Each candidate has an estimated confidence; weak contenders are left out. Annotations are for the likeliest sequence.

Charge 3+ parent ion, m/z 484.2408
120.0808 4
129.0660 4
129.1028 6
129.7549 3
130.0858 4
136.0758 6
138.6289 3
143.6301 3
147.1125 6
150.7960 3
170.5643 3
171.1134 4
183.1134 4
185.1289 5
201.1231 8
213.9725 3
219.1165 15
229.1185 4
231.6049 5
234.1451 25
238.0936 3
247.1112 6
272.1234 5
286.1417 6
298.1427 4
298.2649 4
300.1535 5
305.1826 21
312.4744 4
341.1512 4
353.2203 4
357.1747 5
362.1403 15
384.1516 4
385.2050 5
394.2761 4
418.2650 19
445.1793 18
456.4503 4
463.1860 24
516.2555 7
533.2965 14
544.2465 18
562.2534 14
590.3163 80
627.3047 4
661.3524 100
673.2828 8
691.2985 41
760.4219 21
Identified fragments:
129.0660: internal AG
129.1028: y(1)-H2O
130.0858: y(1)-NH3
147.1125: y(1)
171.1134: internal VA
183.1134: b(2)-CH4SO
185.1289: internal LA
201.1231: y(4)-NH3^2+
219.1165: a(2)
229.1185: internal VE
234.1451: y(2)
247.1112: b(2)
286.1417: internal GDL
298.1427: b(3)-CH4SO
300.1535: internal EVA
305.1826: y(3)
357.1747: internal EVAG
362.1403: b(3)
418.2650: y(4)
445.1793: b(4)-H2O
463.1860: b(4)
533.2965: y(5)
544.2465: b(5)-H2O
562.2534: b(5)
590.3163: y(6)
661.3524: y(7)
673.2828: b(6)-H2O
691.2985: b(6)
760.4219: y(8)
First choice: M[Oxidation]VDTVEVAGDLASK
Match confidence: confident
Competing matches: n/a
Monoisotopic mass: 1449.7021 Da | Precursor mass error: -1.1 ppm | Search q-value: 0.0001 | Protein match: Succinate--CoA ligase [ADP-forming] subunit beta, mitochondrial (LOC113493526, A0A7E5VGA9) | Species: Trichoplusia ni

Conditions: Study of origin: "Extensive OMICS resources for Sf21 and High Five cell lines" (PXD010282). Species listed for the study: Spodoptera frugiperda and Trichoplusia ni. The sample: strain: High Five; material: cells; extract: tryptic peptides, high pH reversed-phase prefractionated; method: MaxQuant Andromeda peak list, HCD FTMS. The enzyme used for digestion was trypsin. Fragment peaks have been charge-reduced to 1+ wherever their charge could be determined.